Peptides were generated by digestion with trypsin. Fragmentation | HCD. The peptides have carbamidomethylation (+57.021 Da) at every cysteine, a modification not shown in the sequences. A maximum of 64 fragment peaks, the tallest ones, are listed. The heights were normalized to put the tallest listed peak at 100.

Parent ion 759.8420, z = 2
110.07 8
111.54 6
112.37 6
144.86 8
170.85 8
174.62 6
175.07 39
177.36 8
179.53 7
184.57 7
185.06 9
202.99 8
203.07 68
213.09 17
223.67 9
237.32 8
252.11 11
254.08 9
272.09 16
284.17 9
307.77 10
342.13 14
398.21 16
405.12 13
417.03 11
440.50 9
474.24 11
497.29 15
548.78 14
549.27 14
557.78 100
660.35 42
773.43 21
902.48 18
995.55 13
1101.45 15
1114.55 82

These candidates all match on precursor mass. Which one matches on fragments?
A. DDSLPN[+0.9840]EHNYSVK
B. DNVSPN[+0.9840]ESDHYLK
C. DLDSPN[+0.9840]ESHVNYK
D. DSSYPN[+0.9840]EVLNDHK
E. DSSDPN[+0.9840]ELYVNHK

E.

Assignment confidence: almost certain
Fragment ions: {"y(2)+": 284.17, "y(3)+": 398.21, "y(4)+": 497.29, "y(5)+": 660.35, "y(6)+": 773.43, "y(7)+": 902.48, "y(9)+": 1114.55, "y(9)++": 557.78, "b(2)+": 203.07, "b(4)+": 405.12, "y(9)-NH3++": 549.27, "b(2)-H2O+": 185.06, "b(3)-H2O+": 272.09, "a(2)+": 175.07, "internal DP": 213.09, "internal NH": 252.11, "internal PN[+0.9840]E": 342.13, "Imm-H": 110.07}